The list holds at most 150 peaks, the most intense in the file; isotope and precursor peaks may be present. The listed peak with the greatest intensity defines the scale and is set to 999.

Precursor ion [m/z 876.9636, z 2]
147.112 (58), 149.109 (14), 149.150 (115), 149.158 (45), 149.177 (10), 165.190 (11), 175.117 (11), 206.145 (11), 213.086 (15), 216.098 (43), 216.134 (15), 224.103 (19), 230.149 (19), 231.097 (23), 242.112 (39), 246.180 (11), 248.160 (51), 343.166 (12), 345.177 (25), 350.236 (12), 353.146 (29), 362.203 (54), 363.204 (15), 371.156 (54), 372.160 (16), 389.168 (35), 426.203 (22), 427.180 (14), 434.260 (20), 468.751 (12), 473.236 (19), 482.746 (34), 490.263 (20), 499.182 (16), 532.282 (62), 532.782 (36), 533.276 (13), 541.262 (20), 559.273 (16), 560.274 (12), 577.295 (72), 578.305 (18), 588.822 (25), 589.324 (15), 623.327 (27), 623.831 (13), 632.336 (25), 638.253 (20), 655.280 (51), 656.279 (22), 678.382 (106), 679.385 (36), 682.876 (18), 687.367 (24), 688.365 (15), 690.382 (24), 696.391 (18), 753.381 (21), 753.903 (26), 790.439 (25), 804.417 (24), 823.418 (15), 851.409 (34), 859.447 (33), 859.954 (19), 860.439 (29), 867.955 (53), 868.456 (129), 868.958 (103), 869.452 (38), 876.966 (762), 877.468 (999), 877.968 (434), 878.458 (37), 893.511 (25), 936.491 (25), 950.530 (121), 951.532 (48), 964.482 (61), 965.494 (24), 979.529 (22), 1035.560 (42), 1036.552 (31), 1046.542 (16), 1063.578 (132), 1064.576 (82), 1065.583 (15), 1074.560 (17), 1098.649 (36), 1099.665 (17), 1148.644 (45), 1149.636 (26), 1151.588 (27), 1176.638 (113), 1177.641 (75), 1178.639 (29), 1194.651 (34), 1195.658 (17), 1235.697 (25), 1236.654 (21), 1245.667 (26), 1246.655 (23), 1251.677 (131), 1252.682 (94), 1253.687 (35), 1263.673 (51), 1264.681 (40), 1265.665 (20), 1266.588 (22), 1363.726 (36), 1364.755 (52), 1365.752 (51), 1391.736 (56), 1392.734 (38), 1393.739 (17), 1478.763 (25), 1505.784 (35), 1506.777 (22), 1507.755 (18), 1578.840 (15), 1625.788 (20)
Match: (ac)-MMGHRPVLVLSQNTK [0.99]
Mods: acetylation on the N-terminus | Formula: C75H129N23O21S2 | Mass error: -2.8 ppm | Cleavages seen: 11 of 14 | Protein: T-complex protein 1 subunit gamma (CCT3, P49368) | Species: Homo sapiens
Annotated peaks: 877.468 = p(2+) M+1, 876.966 = p(2+), 877.968 = p(2+) M+2, 868.456 = p-17(2+), 1176.638 = b10, 868.958 = p-17(2+) M+1, 1177.641 = b10 M+1, 577.295 = y5, 532.282 = b9(2+), 964.482 = b8, 147.112 = y1, 1391.736 = b12, 362.203 = y3, 867.955 = p-18(2+), 1263.673 = b11, 655.280 = b5, 248.160 = y2, 1148.644 = a10, 216.098 = internal-SQ, 1264.681 = b11 M+1, 1392.734 = b12 M+1, 869.452 = p-17(2+) M+2, 1363.726 = a12, 1098.649 = y10, 532.782 = b9(2+) M+1, 1505.784 = b13, 482.746 = b8(2+), 851.409 = b7, 1178.639 = b10 M+2, 623.327 = b11-18(2+), 1245.667 = b11-18, 790.439 = y14(2+), 632.336 = b11(2+), 345.177 = y3-17, 588.822 = b10(2+), 936.491 = a8, 687.367 = b12-18(2+), 690.382 = y6, 1246.655 = b11-17, 1506.777 = b13 M+1, 426.203 = b7(2+), 656.279 = b5 M+1, 753.381 = b13(2+), 638.253 = b5-17, 490.263 = y4, 473.236 = y4-17, 230.149 = y2-18, 1393.739 = b12 M+2, 499.182 = b4, 1046.542 = b9-17, 363.204 = y3 M+1, 589.324 = b10(2+) M+1, 623.831 = b11-18(2+) M+1

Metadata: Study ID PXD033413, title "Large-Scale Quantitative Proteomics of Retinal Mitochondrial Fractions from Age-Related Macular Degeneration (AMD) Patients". The sample was taken from Homo sapiens. Sample conditions: material: retinal pigment epithelium, organelle-enriched fraction; clinical group: early AMD (Minnesota Grading System stage 2). The digestion used trypsin. Tandem mass spectra were obtained on Orbitrap Fusion Lumos.